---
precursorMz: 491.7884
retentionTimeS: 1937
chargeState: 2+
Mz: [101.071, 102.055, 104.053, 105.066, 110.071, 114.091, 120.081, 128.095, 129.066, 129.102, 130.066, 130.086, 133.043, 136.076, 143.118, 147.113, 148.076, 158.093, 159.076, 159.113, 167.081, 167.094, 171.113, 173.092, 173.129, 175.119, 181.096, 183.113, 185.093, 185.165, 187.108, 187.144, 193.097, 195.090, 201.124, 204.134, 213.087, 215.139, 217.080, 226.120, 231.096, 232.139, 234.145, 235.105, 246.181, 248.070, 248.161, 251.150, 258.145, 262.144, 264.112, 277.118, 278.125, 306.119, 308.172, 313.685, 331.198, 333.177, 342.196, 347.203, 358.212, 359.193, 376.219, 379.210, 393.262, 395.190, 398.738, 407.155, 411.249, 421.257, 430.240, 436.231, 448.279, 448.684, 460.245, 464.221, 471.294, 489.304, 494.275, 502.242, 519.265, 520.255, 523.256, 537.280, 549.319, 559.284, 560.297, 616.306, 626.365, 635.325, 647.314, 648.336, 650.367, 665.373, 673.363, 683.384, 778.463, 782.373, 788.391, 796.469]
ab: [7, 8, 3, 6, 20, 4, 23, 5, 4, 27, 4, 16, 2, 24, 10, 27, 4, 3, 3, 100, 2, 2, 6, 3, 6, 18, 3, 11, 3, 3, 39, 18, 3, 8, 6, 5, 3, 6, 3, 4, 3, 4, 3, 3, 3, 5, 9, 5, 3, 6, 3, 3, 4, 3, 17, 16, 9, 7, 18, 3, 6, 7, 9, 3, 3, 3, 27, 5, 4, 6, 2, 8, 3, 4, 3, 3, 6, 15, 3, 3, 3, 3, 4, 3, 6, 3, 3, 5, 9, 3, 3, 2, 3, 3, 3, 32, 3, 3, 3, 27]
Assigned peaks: 147.113 [y1]; 248.161 [y2]; 376.219 [y3]; 489.304 [y4]; 626.365 [y5]; 313.685 [y5(2+)]; 683.384 [y6]; 342.196 [y6(2+)]; 796.469 [y7]; 398.738 [y7(2+)]; 187.108 [b2]; 494.275 [b5]; 129.102 [y1-H2O]; 130.086 [y1-NH3]; 358.212 [y3-H2O]; 359.193 [y3-NH3]; 471.294 [y4-H2O]; 665.373 [y6-H2O]; 778.463 [y7-H2O]; 159.113 [a2]; 143.118 [int(IG-CO)]; 167.094 [int(GH-CO)]; 171.113 [int(IG)]; 195.090 [int(GH)]; 251.150 [int(HL)]; 308.172 [int(IGH)]; 379.210 [int(HLQ)]; 421.257 [int(IGHL)]; 436.231 [int(GHLQ)]; 101.071 [Imm-Q]; 110.071 [Imm-H]
Candidate: SVIGHLQTK (0.99)
Molecular formula: C43H75N13O13 | Calculated monoisotopic mass: 981.5607 Da | Error: +1.5 ppm | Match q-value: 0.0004 | From protein: Isocitrate dehydrogenase [NAD] subunit beta, mitochondrial (IDH3B, O43837) | Position in protein: 375-383 | Neutral mass: 981.562 Da | Residues whose order the peaks leave open: S1-V2

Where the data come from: The study's record names Homo sapiens and Mus musculus. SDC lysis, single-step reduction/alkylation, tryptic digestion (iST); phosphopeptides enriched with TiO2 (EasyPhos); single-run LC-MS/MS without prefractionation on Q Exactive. Recorded for this sample: material: pancreatic islets. Proteins were subjected to digestion with trypsin. Fragmentation by HCD; spectra measured on Q Exactive.